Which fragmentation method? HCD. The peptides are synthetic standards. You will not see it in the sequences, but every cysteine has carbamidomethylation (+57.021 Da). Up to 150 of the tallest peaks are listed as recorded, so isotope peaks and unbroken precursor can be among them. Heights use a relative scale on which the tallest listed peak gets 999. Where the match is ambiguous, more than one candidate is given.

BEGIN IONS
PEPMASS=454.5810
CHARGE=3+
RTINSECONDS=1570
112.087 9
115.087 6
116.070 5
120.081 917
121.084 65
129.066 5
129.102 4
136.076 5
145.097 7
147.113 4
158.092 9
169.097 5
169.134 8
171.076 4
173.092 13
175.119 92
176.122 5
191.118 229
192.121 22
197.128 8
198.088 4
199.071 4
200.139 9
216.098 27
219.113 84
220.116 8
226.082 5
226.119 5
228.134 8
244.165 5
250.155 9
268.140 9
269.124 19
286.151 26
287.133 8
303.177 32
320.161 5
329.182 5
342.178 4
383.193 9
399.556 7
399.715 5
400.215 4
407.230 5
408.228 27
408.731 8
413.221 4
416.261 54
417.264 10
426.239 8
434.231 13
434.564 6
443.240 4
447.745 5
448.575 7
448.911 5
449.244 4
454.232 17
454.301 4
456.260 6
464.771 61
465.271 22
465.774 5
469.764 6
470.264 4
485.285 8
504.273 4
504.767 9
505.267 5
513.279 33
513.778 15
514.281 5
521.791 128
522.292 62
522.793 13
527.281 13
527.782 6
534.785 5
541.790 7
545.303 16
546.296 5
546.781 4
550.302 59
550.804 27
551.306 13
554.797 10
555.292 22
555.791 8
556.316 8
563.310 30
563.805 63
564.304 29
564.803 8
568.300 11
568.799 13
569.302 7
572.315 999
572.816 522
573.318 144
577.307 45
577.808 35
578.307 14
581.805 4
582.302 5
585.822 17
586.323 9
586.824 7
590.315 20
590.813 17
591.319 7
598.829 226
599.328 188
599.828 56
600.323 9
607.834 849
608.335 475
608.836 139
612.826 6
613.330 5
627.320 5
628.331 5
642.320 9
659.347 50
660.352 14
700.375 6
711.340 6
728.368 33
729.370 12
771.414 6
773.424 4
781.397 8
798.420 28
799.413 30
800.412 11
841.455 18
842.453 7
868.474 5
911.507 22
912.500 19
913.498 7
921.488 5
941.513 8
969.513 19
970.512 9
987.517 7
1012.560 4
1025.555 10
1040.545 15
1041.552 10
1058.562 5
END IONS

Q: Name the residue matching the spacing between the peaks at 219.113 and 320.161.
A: Difference 101.048, in line with threonine (T) (residue mass 101.048).

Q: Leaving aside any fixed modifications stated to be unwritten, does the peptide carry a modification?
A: No modifications to list.

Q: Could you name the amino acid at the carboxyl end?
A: Arginine, R.

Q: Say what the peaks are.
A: {"112.087": "imm(R-NH3)", "120.081": "imm(F)", "121.084": "imm(F) 13C", "145.097": "int(AT-CO)", "158.092": "y_1-NH3", "173.092": "int(AT)", "175.119": "y_1", "176.122": "y_1 13C", "191.118": "a_2", "192.121": "a_2 13C", "198.088": "int(TN-H2O)", "200.139": "int(NL-CO)", "216.098": "int(TN)", "219.113": "b_2", "220.116": "b_2 13C", "228.134": "int(NL)", "269.124": "int(ATN-H2O)", "286.151": "y_2-NH3", "287.133": "int(ATN)", "303.177": "y_2", "320.161": "b_3", "329.182": "int(TNL)", "399.715": "y_6-NH3++", "400.215": "y_6-NH3++ 13C", "408.228": "y_6++", "408.731": "y_6++ 13C", "416.261": "y_3", "417.264": "y_3 13C", "448.575": "precursor-H2O+++", "448.911": "precursor-H2O+++ 13C", "449.244": "precursor-H2O+++ 13C2", "456.260": "y_7-NH3++", "464.771": "y_7++", "465.271": "y_7++ 13C", "465.774": "y_7++ 13C2", "485.285": "int(TNLR)", "513.279": "y_8-NH3++", "513.778": "y_8-NH3++ 13C", "514.281": "y_8-NH3++ 13C2", "521.791": "y_8++", "522.292": "y_8++ 13C", "522.793": "y_8++ 13C2", "545.303": "y_4", "563.310": "y_9-H2O++", "563.805": "y_9-NH3++", "564.304": "y_9-NH3++ 13C", "564.803": "y_9-NH3++ 13C2", "572.315": "y_9++", "572.816": "y_9++ 13C", "573.318": "y_9++ 13C2", "598.829": "y_10-H2O++", "599.328": "y_10-H2O++ 13C", "599.828": "y_10-H2O++ 13C2", "607.834": "y_10++", "608.335": "y_10++ 13C", "608.836": "y_10++ 13C2", "642.320": "y_5-NH3", "659.347": "y_5", "660.352": "y_5 13C", "798.420": "y_6-NH3", "911.507": "y_7-NH3", "1025.555": "y_8-NH3"}

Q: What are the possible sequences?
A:
1) FATNLRNEIQR [0.99]

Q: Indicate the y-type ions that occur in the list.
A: y1, y2, y3, y4, y5, y6, y7, y8, y9 and y10.